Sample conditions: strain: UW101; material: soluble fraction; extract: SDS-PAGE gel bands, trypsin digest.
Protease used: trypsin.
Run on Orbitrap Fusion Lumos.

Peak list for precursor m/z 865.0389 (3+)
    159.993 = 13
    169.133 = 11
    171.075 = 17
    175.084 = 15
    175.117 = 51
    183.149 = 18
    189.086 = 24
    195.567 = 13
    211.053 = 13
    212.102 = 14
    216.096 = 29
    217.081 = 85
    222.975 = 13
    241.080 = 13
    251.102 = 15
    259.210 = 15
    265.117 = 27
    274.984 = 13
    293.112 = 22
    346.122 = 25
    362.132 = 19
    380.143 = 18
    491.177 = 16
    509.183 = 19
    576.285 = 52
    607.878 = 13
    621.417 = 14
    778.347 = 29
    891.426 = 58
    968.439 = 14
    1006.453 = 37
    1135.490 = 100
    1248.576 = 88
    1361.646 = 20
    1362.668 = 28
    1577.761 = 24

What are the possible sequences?
* TDYESEEYSQIIEDLSDYTHR: 0.99

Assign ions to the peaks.
m/z 175.117: y1+
m/z 189.086: a2+
m/z 216.096: int(SQ)
m/z 217.081: b2+
m/z 251.102: int(YS)
m/z 265.117: int(YT)
m/z 293.112: int(YE)
m/z 346.122: int(ESE)
m/z 362.132: b3-H2O+
m/z 380.143: b3+
m/z 491.177: b4-H2O+
m/z 509.183: b4+
m/z 576.285: y4+
m/z 778.347: y6+
m/z 891.426: y7+
m/z 1006.453: y8+
m/z 1135.490: y9+
m/z 1248.576: y10+

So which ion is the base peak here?
Ion: y9+. m/z: 1135.490. Corresponds to the last 9 residues (EDLSDYTHR), charge 1+.

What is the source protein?
Probable ATP-binding protein YbiT (Fjoh_1860, A5FIR9), residues 110 to 130.